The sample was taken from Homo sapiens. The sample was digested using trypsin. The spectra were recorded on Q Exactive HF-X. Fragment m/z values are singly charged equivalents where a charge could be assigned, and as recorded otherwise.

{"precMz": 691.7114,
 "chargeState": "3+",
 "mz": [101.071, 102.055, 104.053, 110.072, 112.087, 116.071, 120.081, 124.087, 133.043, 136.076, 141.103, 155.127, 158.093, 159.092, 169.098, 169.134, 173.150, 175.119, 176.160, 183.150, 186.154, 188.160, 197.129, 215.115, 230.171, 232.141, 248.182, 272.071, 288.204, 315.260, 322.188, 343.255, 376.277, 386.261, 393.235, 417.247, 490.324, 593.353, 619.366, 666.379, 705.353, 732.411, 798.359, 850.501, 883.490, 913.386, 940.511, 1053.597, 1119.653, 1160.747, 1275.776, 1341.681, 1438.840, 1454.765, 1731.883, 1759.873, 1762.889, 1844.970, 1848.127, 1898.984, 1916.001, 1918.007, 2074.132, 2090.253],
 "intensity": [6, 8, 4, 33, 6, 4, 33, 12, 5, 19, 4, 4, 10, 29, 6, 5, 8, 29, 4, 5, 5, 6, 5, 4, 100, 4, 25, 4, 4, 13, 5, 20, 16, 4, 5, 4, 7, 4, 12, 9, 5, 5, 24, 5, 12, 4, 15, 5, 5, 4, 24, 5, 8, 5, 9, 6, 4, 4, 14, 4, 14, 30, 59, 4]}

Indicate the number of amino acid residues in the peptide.
Peptide length = 14 residues.

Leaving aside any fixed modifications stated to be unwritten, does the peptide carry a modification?
Reportable modification: yes; a TMT 6/10/11-plex tag on the N-terminus and a TMT 6/10/11-plex tag on K6.

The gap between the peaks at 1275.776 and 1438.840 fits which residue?
The peaks are 163.064 apart, matching tyrosine (Y) with residue mass 163.063.

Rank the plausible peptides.
[+229.1629]-LFELAK[+229.1629]DYMNGTGR
Estimated confidence: very high, 99%
Next best: nothing close

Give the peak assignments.
* 175.12 = y1
* 232.14 = y2
* 798.36 = y7
* 913.39 = y8
* 1341.68 = y10
* 1454.77 = y11
* 343.26 = b1
* 490.32 = b2
* 619.37 = b3
* 1160.75 = b6
* 1275.78 = b7
* 1438.84 = b8
* 158.09 = y1-NH3
* 215.12 = y2-NH3
* 315.26 = a1
* 102.06 = E immonium
* 104.05 = M immonium
* 112.09 = R-NH3 immonium
* 120.08 = F immonium
* 136.08 = Y immonium
* 230.17 = intact tag